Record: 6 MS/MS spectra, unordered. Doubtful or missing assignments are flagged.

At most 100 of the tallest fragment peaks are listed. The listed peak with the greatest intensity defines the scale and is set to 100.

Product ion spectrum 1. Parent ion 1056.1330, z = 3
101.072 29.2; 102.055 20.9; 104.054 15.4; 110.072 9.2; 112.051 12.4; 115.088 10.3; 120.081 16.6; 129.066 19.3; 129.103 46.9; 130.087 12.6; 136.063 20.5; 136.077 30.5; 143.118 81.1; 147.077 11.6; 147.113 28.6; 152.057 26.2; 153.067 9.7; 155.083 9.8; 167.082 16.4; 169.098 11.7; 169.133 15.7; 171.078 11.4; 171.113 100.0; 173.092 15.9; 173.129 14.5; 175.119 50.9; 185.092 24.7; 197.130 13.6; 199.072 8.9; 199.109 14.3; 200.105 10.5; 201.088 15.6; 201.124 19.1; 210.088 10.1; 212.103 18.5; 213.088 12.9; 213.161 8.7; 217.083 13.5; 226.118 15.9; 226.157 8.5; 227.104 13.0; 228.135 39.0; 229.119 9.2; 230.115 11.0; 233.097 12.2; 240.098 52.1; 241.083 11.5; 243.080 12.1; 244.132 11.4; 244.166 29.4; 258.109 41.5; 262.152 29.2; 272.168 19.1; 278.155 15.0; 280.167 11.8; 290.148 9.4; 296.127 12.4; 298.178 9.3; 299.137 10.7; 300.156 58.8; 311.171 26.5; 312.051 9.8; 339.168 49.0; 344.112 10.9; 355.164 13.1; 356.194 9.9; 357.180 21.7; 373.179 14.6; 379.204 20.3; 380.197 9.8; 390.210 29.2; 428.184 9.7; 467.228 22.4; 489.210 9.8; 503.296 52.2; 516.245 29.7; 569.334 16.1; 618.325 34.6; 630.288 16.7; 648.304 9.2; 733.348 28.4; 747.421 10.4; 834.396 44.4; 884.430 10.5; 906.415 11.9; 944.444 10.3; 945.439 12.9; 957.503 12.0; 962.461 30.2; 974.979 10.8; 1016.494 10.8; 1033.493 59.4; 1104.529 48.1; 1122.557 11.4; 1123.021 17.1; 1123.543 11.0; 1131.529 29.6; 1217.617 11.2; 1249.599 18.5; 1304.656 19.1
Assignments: no assignments
Likeliest peptide: no confident match

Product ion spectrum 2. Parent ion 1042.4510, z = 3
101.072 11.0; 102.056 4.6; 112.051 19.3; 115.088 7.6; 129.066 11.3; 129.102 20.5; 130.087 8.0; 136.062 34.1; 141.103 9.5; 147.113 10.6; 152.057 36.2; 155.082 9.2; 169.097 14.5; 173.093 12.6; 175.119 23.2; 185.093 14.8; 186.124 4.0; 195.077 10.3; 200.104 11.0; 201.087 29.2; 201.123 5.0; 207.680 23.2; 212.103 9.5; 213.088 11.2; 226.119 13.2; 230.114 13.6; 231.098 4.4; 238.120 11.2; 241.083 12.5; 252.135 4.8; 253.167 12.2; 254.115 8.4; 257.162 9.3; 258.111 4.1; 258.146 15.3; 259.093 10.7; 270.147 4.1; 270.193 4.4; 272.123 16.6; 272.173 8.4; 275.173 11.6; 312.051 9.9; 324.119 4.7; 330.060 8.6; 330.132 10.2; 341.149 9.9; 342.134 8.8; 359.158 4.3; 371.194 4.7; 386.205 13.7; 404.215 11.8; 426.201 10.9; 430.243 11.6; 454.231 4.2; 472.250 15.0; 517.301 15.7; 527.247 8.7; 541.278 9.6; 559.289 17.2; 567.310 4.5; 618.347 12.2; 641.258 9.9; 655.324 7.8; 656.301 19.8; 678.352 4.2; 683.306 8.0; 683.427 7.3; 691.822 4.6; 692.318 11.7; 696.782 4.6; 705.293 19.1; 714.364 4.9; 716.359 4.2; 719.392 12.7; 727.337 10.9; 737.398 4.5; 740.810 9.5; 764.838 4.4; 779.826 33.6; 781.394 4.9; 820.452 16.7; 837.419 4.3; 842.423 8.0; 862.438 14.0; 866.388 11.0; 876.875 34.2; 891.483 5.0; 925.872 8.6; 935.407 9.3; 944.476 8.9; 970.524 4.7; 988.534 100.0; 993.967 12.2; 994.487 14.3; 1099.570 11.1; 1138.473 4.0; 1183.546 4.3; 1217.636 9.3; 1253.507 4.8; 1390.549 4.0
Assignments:
mz,ion
147.113,y1
275.173,y2
404.215,y3
517.301,y4
618.347,y5
719.392,y6
820.452,y7
891.483,y8
988.534,y9
1217.636,y11
270.193,b2
472.250,b4
866.388,b7
129.102,y1-H2O
130.087,y1-NH3
257.162,y2-H2O
258.146,y2-NH3
386.205,y3-H2O
970.524,y9-H2O
1099.570,y10-NH3
993.967,y20-H2O 2+
253.167,b2-NH3
541.278,b5-H3PO4
655.324,b6-H3PO4
935.407,b8-H3PO4
641.258,b12-H3PO4 2+
705.293,b14-H3PO4 2+
740.810,b15-H3PO4 2+
200.104,internal AGA
252.135,internal PAT-H2O
254.115,internal AAE-H2O
270.147,internal PAT
272.123,internal AAE
330.132,internal AEE
341.149,internal ETQ-H2O
359.158,internal ETQ
371.194,internal LEQ
101.072,imm. Q
102.056,imm. E
Likeliest peptide: LRSDS(+79.97)NLS(+79.97)SSGDAGAAEETQPATTTLEQK picked at isotope +1 [very low]; alternatively LRSDS(+79.97)NLSSS(+79.97)GDAGAAEETQPATTTLEQK picked at isotope +1 [very low]; alternatively LRSDSNLS(+79.97)SS(+79.97)GDAGAAEETQPATTTLEQK picked at isotope +1 [very low]; alternatively LRSDSNLSS(+79.97)S(+79.97)GDAGAAEETQPATTTLEQK picked at isotope +1 [very low]
Too few site-determining ions to place the modification firmly.

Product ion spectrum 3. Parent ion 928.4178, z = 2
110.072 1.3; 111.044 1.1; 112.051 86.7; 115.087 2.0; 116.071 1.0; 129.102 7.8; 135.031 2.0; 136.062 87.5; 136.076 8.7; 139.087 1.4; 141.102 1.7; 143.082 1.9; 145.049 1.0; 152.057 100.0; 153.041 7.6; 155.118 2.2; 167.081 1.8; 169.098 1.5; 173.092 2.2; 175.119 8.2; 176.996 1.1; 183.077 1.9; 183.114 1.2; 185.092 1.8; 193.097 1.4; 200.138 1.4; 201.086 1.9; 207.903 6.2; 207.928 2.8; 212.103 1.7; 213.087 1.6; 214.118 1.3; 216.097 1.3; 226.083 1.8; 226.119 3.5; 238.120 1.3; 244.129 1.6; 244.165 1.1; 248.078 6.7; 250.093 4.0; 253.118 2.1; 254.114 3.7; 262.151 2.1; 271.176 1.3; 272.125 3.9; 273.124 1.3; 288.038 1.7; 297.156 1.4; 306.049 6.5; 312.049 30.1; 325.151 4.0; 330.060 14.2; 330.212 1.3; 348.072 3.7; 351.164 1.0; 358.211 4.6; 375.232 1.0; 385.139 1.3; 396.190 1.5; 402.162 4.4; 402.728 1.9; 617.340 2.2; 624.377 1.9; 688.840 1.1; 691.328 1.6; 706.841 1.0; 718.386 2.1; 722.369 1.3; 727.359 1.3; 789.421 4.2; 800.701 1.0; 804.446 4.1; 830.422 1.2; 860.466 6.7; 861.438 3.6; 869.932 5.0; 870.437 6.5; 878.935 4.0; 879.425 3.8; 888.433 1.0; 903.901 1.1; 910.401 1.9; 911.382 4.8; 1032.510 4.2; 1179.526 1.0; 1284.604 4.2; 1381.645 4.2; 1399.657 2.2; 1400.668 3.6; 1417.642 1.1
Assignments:
mz,ion
175.119,y1
262.151,y2
375.232,y3
617.340,y6
718.386,y7
789.421,y8
860.466,y9
1032.510,y11
200.138,b2
358.211,b4
1399.657,y15-H3PO4
183.114,b2-NH3
330.212,a4
878.935,precursor-H3PO4 2+
1400.668,y15-H3PO4 isotope
Likeliest peptide: KASAPS(+79.97)SNGDAATGANISR picked at isotope +1 [low]; alternatively KASAPSS(+79.97)NGDAATGANISR picked at isotope +1 [very low]; alternatively KAS(+79.97)APSSNGDAATGANISR picked at isotope +1 [very low]
Too few site-determining ions to place the modification firmly.

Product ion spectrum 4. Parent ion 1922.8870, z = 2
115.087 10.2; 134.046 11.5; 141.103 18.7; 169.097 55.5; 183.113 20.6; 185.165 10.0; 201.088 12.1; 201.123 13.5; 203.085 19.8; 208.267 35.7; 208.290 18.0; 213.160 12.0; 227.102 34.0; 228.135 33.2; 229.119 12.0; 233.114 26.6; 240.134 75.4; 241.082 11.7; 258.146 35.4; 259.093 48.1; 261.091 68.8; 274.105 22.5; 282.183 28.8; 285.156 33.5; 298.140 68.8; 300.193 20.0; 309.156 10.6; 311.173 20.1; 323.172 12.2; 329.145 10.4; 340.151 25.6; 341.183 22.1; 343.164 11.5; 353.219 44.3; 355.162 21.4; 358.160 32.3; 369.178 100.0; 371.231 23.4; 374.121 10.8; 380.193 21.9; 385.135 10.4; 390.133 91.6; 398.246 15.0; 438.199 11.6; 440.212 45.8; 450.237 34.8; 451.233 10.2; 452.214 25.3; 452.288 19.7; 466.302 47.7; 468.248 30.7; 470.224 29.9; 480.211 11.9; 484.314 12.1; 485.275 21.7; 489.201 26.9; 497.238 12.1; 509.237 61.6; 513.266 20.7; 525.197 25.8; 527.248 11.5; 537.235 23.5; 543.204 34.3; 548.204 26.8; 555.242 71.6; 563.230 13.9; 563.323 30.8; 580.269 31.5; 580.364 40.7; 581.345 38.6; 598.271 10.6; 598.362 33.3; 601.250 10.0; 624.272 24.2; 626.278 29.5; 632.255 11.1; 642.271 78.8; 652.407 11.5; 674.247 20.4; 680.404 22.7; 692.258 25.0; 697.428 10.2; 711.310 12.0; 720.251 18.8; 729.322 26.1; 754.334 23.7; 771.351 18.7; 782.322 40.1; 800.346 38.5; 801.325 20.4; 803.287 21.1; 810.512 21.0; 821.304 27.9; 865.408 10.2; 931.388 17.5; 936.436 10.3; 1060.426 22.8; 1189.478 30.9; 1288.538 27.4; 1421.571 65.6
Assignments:
mz,ion
134.046,y1
233.114,y2
213.160,b2
300.193,b3
697.428,b7
810.512,b8
282.183,b3-H2O
452.288,b5-H2O
680.404,b7-NH3
185.165,a2
Likeliest peptide: LVSLGLNLDEEPEAAADAPAAAEGTPAAETGDSAM(+15.99)EEVD picked at isotope +2 [very low]

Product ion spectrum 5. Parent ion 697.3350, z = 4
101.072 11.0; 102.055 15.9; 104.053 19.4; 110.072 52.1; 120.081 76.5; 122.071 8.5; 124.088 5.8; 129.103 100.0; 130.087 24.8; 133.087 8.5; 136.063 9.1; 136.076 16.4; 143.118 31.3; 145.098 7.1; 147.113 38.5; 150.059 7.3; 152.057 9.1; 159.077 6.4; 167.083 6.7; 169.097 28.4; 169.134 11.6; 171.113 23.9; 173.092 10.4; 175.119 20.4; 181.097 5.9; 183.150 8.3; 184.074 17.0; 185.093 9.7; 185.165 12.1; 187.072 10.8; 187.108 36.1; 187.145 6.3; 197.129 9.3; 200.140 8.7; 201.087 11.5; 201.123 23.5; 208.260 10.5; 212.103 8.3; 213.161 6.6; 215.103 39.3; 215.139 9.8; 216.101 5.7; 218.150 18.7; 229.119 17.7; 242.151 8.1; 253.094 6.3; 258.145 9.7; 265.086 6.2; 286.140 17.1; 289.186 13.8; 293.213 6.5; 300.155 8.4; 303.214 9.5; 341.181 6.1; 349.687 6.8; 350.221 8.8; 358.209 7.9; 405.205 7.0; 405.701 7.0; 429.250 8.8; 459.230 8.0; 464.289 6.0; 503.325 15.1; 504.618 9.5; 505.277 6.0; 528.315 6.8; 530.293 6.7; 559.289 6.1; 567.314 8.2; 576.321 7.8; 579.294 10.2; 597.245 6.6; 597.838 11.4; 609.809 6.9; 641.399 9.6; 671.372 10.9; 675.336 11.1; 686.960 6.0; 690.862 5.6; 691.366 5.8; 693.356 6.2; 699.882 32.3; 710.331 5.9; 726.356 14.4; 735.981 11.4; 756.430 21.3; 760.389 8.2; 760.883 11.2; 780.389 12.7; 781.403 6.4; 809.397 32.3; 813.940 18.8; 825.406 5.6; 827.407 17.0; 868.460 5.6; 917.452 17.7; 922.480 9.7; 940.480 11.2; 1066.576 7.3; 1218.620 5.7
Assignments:
mz,ion
147.113,y1
213.161,b2
350.221,b3
579.294,b5
726.356,b6
827.407,b7
940.480,b8
129.103,y1-H2O
130.087,y1-NH3
258.145,y2-NH3
358.209,y3-H3PO4
429.250,y4-H3PO4
530.293,y5-H3PO4
693.356,y6-H3PO4
780.389,y7-H3PO4
917.452,y8-H3PO4
459.230,y8-H3PO4 2+
559.289,y10-H3PO4 2+
1218.620,y11-H3PO4
609.809,y11-H3PO4 2+
675.336,y12-H3PO4 2+
760.389,y14-H3PO4 2+
809.397,b7-H2O
405.205,b7-H2O 2+
922.480,b8-H2O
185.165,a2
286.140,internal VEG
300.155,internal EGL
101.072,imm. Q
102.055,imm. E
104.053,imm. M
110.072,imm. H
120.081,imm. F
136.076,imm. Y
Likeliest peptide: VIHDNFTIVEGLMTTVHSYTAT(+79.97)QK picked at isotope +1 [moderate]; alternatively VIHDNFTIVEGLMTTVHSYT(+79.97)ATQK picked at isotope +1 [very low]; alternatively VIHDNFTIVEGLMTTVHS(+79.97)YTATQK picked at isotope +1 [very low]
Too few site-determining ions to place the modification firmly.

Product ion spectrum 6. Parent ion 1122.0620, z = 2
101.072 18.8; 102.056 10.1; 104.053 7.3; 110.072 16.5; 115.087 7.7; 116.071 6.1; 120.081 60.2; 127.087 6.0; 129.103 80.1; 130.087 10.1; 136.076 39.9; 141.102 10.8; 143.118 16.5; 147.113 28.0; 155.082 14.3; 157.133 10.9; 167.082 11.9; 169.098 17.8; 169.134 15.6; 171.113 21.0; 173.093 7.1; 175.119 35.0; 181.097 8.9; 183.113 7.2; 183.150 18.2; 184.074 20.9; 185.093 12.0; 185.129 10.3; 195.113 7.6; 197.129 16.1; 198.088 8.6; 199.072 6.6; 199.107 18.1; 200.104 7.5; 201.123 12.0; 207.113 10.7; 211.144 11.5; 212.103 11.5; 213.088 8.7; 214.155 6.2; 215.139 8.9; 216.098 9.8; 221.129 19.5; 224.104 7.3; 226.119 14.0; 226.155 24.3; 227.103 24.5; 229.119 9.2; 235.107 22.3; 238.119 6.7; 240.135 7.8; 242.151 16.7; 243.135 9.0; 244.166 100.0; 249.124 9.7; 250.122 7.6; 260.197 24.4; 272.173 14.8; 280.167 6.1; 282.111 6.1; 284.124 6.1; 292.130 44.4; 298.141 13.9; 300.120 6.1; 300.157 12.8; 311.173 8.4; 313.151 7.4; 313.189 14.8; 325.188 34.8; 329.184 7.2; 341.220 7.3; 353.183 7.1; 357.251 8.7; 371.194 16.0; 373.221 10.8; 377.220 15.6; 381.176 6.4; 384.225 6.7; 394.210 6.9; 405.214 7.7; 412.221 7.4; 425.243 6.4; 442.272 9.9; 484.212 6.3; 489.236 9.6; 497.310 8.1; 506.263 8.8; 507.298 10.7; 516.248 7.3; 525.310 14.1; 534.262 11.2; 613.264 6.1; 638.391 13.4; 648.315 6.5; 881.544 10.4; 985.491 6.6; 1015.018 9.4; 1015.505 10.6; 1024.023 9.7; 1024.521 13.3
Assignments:
mz,ion
147.113,y1
244.166,y2
357.251,y3
881.544,y8
235.107,b2
292.130,b3
405.214,b4
534.262,b5
129.103,y1-H2O
130.087,y1-NH3
226.155,y2-H2O
516.248,b5-H2O
207.113,a2
377.220,a4
506.263,a5
242.151,internal AGL
300.157,internal GLE
311.173,internal QSL-H2O
325.188,internal PVQ
329.184,internal QSL
371.194,internal AGLE
412.221,internal PVQS
638.391,internal PVQSLI
101.072,imm. Q
102.056,imm. E
120.081,imm. F
136.076,imm. Y
Likeliest peptide: YAGLEVES(+79.97)PTSFPVQSLIPK picked at isotope +1 [very low]; alternatively YAGLEVESPTS(+79.97)FPVQSLIPK picked at isotope +1 [very low]; alternatively YAGLEVESPTSFPVQS(+79.97)LIPK picked at isotope +1 [very low]; alternatively YAGLEVESPT(+79.97)SFPVQSLIPK picked at isotope +1 [very low]
Too few site-determining ions to place the modification firmly.

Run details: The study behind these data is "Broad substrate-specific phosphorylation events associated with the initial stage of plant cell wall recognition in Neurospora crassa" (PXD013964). Organism: Neurospora crassa. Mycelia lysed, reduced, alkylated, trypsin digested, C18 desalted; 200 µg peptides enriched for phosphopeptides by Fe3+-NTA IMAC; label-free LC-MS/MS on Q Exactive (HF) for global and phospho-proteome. Conditions of this sample: strain: FGSC 2489; genotype: wild type; medium: Vogel's salts, pre-grown on 2% sucrose; treatment: D-galacturonic acid + L-rhamnose; dose: 1 mM each; time: 2 minute; extract: IMAC phosphopeptide enrichment. The proteins had been digested by trypsin.